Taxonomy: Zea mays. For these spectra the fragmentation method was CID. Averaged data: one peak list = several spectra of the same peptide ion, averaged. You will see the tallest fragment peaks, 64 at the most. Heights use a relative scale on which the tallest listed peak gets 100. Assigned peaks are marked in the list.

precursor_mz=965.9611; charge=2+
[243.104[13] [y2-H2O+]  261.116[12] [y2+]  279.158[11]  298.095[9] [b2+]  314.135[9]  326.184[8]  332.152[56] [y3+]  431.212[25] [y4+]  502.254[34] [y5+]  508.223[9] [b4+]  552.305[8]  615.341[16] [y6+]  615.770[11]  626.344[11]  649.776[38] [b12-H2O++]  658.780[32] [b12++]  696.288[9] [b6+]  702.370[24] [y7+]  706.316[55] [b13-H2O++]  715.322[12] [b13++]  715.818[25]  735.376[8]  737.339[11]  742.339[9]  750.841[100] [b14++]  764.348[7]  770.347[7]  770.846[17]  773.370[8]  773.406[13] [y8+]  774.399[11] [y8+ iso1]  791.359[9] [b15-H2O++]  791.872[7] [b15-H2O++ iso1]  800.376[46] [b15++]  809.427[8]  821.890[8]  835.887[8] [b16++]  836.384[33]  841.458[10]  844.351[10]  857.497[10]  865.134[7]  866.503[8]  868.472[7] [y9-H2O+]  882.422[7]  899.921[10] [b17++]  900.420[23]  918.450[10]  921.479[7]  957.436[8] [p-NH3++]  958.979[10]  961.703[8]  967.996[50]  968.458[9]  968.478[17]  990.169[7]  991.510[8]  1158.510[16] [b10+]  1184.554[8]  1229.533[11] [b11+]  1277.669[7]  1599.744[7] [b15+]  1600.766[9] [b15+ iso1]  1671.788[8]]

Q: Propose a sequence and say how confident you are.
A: C[Carbamidomethyl]HPLGMFDSIASLAVAQN (99%)